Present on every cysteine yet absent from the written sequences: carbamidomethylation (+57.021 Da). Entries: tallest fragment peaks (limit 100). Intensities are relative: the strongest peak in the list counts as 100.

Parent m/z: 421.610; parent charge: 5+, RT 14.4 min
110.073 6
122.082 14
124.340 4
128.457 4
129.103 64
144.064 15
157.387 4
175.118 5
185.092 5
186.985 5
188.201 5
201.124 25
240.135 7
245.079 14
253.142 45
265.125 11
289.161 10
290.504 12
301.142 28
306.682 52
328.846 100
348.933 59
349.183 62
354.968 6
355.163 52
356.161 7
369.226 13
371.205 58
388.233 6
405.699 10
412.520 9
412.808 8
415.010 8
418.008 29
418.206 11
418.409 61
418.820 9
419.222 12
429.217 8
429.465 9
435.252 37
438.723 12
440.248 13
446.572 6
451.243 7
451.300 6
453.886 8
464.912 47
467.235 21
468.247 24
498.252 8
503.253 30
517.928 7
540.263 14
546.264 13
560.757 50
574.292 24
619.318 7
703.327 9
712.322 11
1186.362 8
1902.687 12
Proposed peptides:
  (pyro)-QKDLEDHRDDKESRPPR: 99%
Modifications: cyclisation to pyroglutamate on the N-terminus
Molecular formula: C86H138N30O32
Theoretical neutral mass: 2103.0093 Da
Protein: Histone-lysine N-methyltransferase EZH2 (EZH2, Q15910)
Residues whose order the peaks leave open: Q1-K2, R8-D9, S13-R14
Peak assignments:
* 110.073 = Imm-H
* 175.118 = y1
* 240.135 = b2
* 245.079 = internal ED
* 290.504 = y7+++
* 306.682 = y5++
* 328.846 = y8+++
* 355.163 = b3
* 369.226 = y3
* 371.205 = y6++
* 412.520 = b10+++
* 418.008 = precursor-H2O^5
* 418.206 = precursor-NH3^5
* 419.222 = y10+++
* 435.252 = y7++
* 464.912 = y11+++
* 468.247 = b4
* 503.253 = y12+++
* 546.264 = y13+++
* 560.757 = b9++
* 619.318 = y10-H2O++
* 712.322 = b6

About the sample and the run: The sample was prepared from Homo sapiens. Proteolytic enzyme: trypsin. The spectra were recorded with HCD fragmentation.